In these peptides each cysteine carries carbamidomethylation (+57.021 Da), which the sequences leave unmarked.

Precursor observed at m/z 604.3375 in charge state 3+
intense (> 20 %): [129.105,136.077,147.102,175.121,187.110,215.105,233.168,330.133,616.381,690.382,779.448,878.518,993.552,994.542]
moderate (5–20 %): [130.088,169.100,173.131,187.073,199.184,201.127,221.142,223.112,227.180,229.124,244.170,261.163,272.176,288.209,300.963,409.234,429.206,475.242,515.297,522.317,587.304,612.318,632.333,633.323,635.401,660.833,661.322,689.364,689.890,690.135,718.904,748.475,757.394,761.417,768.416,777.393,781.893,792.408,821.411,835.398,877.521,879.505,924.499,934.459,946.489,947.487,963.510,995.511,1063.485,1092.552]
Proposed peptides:
1. KYGEVEEVEILLHPR [99%]
Mods: none | Chemical formula: C82H131N21O25 | Theoretical neutral mass: 1809.9625 Da | Mass error: +15.5 ppm | Matched intensity: 16% | Backbone bonds with an ion: 8 of 14 | Species: Homo sapiens | Measured neutral mass: 1809.991 Da
Peak assignments:
imm. Y: 136.08
y1: 175.12
y2: 272.18
y3: 409.23
y4: 522.32
y5: 635.40
y6: 748.48
b13-H2O++: 761.42
b7: 835.40
y7: 877.52
b8: 934.46
b9: 1063.49
Probable co-eluting peptide: DVDVYSQILR (2+, m/z 604.33): b2 215.11, b3 330.13, y5 616.38, y6 779.45, y7 878.52

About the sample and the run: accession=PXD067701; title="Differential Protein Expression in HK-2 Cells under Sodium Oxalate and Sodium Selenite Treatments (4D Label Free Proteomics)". Origin (species): Homo sapiens. The sample: strain: HK-2; material: cells; treatment: sodium oxalate. Proteins were digested with trypsin. The peptide ions were fragmented by HCD; the mass spectrometer was Q Exactive.